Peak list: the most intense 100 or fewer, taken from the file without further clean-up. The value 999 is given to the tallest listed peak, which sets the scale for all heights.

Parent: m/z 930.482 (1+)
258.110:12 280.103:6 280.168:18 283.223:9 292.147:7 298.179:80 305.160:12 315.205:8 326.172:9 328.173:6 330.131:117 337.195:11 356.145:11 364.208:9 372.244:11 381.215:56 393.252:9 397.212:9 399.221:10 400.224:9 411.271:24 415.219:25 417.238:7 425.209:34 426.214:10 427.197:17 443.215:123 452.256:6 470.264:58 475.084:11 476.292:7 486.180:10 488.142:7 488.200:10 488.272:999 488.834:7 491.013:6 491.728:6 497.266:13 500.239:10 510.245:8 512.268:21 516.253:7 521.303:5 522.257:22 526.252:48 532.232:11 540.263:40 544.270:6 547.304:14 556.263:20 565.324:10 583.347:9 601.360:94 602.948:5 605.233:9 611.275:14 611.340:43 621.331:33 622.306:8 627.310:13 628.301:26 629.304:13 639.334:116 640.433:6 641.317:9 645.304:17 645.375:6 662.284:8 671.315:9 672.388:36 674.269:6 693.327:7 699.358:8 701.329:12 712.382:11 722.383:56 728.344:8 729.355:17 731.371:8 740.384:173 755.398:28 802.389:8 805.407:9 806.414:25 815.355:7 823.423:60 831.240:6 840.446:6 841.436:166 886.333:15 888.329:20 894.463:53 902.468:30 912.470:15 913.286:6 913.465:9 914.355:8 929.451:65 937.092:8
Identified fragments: 280.168 internal PVT-H2O, 292.147 y3+, 298.179 internal PVT, 330.131 b3+, 399.221 internal PVTT, 415.219 a4+, 425.209 b4-H2O+, 426.214 b4-H2O+ 13C, 443.215 b4+, 470.264 y5-H2O+, 488.272 y5+, 512.268 a5+, 522.257 b5-H2O+, 540.263 b5+, 583.347 y6-H2O+, 601.360 y6+, 611.340 a6+, 621.331 b6-H2O+, 639.334 b6+, 672.388 y7+, 712.382 a7+, 722.383 b7-H2O+, 740.384 b7+, 823.423 b8-H2O+, 841.436 b8+, 912.470 p-H2O+, 913.465 p-H2O+ 13C
Interpretation: EEALPVTTA, almost certain, 99%
Mods: none
Calculated mass: 929.4706 Da
Matched intensity: 71%
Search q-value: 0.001
Protein match: Histone H1.10 (H1-10, Q92522)
Location: 6-14
Species: Homo sapiens
Neutral mass: 929.475 Da
Residues the ladder does not order: none

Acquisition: The sample is from Homo sapiens. Sample conditions: material: pancreatic islets; clinical group: non-diabetic donor; treatment: none (untreated); extract: HLA class I-bound peptides (W6/32 immunoprecipitation). No digest: the peptides were measured without adding a protease. The mass spectrometer was timsTOF SCP.